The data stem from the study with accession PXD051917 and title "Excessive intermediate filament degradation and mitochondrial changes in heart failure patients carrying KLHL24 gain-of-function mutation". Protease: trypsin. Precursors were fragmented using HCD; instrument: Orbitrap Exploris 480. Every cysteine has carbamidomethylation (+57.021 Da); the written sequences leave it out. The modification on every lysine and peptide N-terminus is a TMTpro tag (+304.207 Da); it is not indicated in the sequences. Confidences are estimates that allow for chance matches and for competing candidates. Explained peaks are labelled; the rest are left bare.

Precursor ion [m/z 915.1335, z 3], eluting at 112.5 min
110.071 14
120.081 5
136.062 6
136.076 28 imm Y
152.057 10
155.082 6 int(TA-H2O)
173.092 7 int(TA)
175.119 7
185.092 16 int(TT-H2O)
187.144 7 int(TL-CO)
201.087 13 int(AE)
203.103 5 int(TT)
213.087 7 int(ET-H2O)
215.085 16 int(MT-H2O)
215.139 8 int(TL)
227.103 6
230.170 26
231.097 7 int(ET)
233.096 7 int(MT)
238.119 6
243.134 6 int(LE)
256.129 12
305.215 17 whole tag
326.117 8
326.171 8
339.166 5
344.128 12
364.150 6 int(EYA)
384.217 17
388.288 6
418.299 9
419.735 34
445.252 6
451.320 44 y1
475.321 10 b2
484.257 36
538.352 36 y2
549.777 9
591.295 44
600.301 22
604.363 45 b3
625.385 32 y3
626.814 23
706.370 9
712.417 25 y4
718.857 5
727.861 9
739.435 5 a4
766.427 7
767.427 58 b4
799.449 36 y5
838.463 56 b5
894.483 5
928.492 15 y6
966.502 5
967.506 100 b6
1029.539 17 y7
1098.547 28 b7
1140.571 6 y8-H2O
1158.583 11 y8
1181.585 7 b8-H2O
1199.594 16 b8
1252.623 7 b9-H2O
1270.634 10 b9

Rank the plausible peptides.
1) GLEYAEMTATTLETESSSSK [0.99]

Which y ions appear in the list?
y1, y2, y3, y4, y5, y6, y7 and y8.

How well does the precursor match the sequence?
By calculation the m/z is 915.1328, which means an error of +0.7 ppm.

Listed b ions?
b2, b3, b4, b5, b6, b7, b8 and b9.

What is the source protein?
Neurobeachin (NBEA, Q8NFP9), residues 1231 to 1250.